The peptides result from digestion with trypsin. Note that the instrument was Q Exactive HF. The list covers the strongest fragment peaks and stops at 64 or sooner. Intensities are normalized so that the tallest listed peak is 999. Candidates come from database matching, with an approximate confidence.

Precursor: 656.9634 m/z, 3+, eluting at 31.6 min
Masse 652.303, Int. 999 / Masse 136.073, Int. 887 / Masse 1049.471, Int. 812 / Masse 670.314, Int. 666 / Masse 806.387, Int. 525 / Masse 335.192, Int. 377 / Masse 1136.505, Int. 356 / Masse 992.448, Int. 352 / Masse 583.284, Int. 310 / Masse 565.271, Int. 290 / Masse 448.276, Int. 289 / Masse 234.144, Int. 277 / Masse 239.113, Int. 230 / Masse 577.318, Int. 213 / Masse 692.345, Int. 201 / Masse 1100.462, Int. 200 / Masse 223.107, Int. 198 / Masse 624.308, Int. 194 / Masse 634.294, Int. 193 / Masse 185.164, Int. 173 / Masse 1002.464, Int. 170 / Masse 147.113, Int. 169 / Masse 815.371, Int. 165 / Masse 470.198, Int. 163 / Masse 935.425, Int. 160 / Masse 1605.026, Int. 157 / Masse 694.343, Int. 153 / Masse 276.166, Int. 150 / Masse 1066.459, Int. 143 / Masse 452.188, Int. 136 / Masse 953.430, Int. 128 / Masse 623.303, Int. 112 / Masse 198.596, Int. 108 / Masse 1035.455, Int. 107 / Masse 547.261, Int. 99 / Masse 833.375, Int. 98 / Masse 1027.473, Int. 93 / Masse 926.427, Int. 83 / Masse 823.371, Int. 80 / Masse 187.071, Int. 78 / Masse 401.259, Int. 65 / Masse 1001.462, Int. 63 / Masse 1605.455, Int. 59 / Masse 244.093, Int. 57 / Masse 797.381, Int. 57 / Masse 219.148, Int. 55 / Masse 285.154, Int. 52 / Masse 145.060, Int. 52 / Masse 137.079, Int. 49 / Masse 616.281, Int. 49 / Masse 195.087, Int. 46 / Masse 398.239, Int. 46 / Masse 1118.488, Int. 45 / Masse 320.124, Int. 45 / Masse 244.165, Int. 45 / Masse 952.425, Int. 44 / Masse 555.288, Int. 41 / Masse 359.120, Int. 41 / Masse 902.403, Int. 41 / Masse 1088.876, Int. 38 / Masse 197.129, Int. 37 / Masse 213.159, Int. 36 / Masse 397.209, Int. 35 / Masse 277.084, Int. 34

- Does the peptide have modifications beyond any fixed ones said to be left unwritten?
  No, there is none to report.

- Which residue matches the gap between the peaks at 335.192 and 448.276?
  The distance between the peaks is 113.084, which fits the residue mass of leucine or isoleucine (L/I), 113.084.

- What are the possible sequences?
  HTSGSLSYSGGENDELTSK (near certain, 99%)

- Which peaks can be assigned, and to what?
  145.060 -> int(SG) | 147.113 -> y1 | 187.071 -> int(GE) | 234.144 -> y2 | 239.113 -> b2 | 244.093 -> int(EN) | 335.192 -> y3 | 359.120 -> int(END) | 448.276 -> y4 | 452.188 -> b5-H2O | 470.198 -> b5 | 555.288 -> a6 | 565.271 -> b6-H2O | 577.318 -> y5 | 583.284 -> b6 | 652.303 -> b7-H2O | 670.314 -> b7 | 692.345 -> y6 | 806.387 -> y7 | 815.371 -> b8-H2O | 833.375 -> b8 | 902.403 -> b9-H2O | 935.425 -> y8 | 992.448 -> y9 | 1049.471 -> y10 | 1118.488 -> y11-H2O | 1136.505 -> y11

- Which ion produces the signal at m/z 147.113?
  The peak at m/z 147.113 is assigned to y1, which represents the last residue (K), charge 1+.

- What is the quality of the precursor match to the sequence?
  The calculated m/z comes out at 656.9642, for an error of -1.3 ppm.

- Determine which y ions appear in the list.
  y1, y2, y3, y4, y5, y6, y7, y8, y9, y10 and y11.